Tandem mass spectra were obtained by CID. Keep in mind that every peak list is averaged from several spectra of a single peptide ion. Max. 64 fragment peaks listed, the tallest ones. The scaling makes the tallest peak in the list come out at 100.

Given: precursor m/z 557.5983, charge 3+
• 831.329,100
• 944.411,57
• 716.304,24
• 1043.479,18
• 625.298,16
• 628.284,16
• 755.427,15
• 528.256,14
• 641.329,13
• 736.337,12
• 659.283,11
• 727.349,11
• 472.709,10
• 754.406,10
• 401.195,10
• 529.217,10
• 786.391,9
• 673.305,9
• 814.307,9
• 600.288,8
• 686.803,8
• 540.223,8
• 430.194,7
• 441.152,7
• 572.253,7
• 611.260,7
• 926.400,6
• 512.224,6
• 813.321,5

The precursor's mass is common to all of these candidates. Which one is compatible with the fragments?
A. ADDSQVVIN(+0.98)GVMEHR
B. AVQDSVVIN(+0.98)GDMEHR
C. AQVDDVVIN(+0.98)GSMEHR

The peptide is AQVDDVVIN(+0.98)GSMEHR (C). The number of matched b and y ions is 2 for A, 3 for B and 12 for C.

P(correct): 99%
Peak assignments: [(472.709, "y8++"), (529.217, "b5"), (572.253, "y4"), (600.288, "a6"), (611.260, "b6-NH3"), (628.284, "b6"), (659.283, "y5"), (686.803, "y12++"), (716.304, "y6"), (727.349, "b7"), (736.337, "y13++"), (813.321, "y7-H2O"), (814.307, "y7-NH3"), (831.329, "y7"), (926.400, "y8-H2O"), (944.411, "y8"), (1043.479, "y9")]